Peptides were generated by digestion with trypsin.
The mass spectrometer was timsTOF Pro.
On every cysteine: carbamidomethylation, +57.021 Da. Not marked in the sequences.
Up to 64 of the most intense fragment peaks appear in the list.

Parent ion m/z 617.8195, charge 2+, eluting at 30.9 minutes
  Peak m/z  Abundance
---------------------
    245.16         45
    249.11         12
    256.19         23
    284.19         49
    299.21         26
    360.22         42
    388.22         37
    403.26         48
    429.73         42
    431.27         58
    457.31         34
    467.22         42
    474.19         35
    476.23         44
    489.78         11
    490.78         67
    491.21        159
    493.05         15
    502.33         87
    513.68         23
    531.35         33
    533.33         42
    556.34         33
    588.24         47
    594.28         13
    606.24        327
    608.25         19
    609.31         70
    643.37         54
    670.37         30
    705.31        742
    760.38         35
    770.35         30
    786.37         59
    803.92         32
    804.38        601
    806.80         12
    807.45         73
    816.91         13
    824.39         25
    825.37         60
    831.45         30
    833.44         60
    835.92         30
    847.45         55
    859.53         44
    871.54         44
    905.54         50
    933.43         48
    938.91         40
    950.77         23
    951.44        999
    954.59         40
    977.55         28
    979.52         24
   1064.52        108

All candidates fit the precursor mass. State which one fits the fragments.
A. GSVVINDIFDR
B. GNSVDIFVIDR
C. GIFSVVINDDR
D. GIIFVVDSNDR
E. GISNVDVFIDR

Option D: GIIFVVDSNDR.

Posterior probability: 99%
Peak assignments:
* 951.44 = y8
* 705.31 = y6
* 804.38 = y7
* 606.24 = y5
* 491.21 = y4
* 1064.52 = y9
* 609.31 = p-NH3 2+
* 786.37 = y7-H2O
* 284.19 = b3
* 933.43 = y8-H2O
* 588.24 = y5-H2O
* 476.23 = y8 2+
* 360.22 = internal IFV
* 467.22 = y8-H2O 2+
* 474.19 = y4-NH3
* 831.45 = b8